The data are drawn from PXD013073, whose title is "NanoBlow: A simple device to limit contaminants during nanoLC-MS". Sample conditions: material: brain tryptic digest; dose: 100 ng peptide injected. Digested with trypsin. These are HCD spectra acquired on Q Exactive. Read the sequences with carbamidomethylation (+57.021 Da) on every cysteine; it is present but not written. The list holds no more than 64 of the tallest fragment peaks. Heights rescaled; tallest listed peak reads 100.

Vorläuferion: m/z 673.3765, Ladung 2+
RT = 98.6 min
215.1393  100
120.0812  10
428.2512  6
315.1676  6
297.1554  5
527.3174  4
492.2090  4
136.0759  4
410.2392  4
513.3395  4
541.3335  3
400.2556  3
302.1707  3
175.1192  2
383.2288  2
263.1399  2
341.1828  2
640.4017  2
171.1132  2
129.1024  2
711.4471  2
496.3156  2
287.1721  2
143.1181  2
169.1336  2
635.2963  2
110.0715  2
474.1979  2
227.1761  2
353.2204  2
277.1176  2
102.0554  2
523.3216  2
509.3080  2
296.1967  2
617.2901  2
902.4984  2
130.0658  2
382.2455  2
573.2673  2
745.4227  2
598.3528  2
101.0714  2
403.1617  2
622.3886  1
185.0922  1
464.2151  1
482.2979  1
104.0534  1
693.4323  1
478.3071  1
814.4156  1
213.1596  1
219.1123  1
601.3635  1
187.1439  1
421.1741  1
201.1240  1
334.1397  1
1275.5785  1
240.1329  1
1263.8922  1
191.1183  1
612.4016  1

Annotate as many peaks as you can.
215.1393	y2 +PV
302.1707	y3 +S
635.2963	y6 +FEG
171.1132	b2 +LG
315.1676	b4 +GS
428.2512	b5 +L
541.3335	b6 +I
640.4017	b7 +V
711.4471	b8 +A
341.1828	y4-H2O
617.2901	y6-H2O
297.1554	b4-H2O
410.2392	b5-H2O
523.3216	b6-H2O
622.3886	b7-H2O
693.4323	b8-H2O
143.1181	a2
287.1721	a4
400.2556	a5
513.3395	a6
185.0922	int SP
191.1183	int AF-CO
201.1240	int SL
213.1596	int IV
219.1123	int AF
227.1761	int LI
277.1176	int FE
334.1397	int FEG
421.1741	int FEGS
102.0554	imm. E
120.0812	imm. F

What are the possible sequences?
- LGGSLIVAFEGSPV	99%